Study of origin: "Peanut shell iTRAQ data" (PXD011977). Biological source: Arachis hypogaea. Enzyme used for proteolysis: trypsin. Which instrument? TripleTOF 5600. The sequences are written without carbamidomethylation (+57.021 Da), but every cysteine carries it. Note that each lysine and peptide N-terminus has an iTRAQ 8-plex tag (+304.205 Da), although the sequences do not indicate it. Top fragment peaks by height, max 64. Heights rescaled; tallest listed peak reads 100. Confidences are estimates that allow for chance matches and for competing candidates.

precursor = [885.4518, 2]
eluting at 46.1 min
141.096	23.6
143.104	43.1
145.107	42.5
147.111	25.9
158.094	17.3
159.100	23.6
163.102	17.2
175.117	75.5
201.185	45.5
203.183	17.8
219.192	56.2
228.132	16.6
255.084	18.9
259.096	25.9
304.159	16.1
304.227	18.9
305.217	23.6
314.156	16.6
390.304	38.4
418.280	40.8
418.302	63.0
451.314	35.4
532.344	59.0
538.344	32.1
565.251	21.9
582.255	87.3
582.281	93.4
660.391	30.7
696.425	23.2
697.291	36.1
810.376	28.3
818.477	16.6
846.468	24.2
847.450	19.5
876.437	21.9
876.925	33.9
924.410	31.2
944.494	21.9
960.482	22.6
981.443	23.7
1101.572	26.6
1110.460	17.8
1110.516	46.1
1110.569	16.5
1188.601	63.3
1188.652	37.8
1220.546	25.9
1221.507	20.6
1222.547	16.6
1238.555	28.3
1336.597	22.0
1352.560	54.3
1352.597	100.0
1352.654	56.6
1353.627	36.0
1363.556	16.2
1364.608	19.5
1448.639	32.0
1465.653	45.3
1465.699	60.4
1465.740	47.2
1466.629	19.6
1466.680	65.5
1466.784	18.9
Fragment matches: y1 (175.12), y2 (304.16), y4 (582.28), y5 (697.29), y6 (810.38), y7 (924.41), y8 (1110.52), y9 (1238.56), y10 (1352.60), b1 (418.30), b2 (532.34), b3 (660.39), b4 (846.47), b7 (1188.65), y1-NH3 (158.09), y4-NH3 (565.25), y9-H2O (1220.55), y9-NH3 (1221.51), a1 (390.30), a4 (818.48), precursor-H2O++ (876.44), precursor-NH3++ (876.93)
Leading candidate: INQWNLDFMER, 99%
PTMs: only the fixed ones; Molecular formula: C72[13C]7H120N21[15N]O22S; Calculated mass: 1768.8873 Da; Mass error: +1.0 ppm; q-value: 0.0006; Species: Arachis hypogaea